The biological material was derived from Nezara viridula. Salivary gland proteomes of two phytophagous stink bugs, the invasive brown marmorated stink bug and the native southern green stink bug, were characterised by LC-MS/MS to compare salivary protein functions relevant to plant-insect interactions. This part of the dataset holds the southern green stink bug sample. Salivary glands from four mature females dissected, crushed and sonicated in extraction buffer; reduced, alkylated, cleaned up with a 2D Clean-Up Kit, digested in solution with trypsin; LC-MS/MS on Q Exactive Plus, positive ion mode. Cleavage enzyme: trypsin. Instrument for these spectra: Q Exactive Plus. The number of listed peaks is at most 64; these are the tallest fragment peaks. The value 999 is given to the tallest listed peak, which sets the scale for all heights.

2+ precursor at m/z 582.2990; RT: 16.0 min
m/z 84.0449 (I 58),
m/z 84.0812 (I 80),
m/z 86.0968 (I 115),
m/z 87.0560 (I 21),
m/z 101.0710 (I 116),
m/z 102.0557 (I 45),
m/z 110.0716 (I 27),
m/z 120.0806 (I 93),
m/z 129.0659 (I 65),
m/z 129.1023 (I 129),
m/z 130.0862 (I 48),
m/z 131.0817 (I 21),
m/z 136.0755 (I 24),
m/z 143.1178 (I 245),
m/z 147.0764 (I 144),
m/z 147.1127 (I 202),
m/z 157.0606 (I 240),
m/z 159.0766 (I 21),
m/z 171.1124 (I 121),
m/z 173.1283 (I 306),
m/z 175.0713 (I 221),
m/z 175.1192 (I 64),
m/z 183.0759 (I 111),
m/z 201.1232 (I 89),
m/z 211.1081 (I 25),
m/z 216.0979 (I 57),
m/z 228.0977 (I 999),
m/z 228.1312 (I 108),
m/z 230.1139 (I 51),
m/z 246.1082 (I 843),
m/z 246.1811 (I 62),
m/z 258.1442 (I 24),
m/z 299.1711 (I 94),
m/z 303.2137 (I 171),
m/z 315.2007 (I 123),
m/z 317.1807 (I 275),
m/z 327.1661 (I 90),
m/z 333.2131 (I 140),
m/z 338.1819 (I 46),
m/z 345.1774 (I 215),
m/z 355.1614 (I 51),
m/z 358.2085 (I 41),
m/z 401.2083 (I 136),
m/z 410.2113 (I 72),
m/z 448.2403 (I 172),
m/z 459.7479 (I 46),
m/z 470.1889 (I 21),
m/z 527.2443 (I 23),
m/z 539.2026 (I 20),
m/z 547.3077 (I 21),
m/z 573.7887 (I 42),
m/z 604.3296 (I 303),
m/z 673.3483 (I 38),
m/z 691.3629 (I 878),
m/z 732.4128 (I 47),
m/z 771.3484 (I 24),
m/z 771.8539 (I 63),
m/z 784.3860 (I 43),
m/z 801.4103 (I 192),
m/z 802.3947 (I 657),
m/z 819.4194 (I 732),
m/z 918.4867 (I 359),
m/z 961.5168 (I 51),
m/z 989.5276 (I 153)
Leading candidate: SSAVQSGVDSVK
How sure: firm, 99%
Modified residues: none | Monoisotopic mass: 1162.5830 Da | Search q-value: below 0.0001 | Protein match: Neuropeptide (NEZAVI_LOCUS10464, A0A9P0HGL9) | Organism: Nezara viridula
Interpreted peaks:
ion	m/z
Q-NH3 immonium	84.0449
K-NH3 immonium	84.0812
Q immonium	101.0710
y1-H2O	129.1023
y1-NH3	130.0862
internal-SA-CO	131.0817
internal-AV-CO	143.1178
a2	147.0764
y1	147.1127
b2-H2O	157.0606
internal-SA	159.0766
internal-AV	171.1124
b2	175.0713
internal-QS	216.0979
b3-H2O	228.0977
b3	246.1082
y2	246.1811
internal-SAV	258.1442
internal-AVQ	299.1711
y3-H2O	315.2007
a4	317.1807
b4-H2O	327.1661
y3	333.2131
b4	345.1774
y8-H2O(2+)	401.2083
y8(2+)	410.2113
y4	448.2403
y9(2+)	459.7479
y5	547.3077
prec-NH3(2+)	573.7887
y6	604.3296
y7-H2O	673.3483
y7	691.3629
y8-H2O	801.4103
y8-NH3	802.3947
y8	819.4194
y9	918.4867
y10	989.5276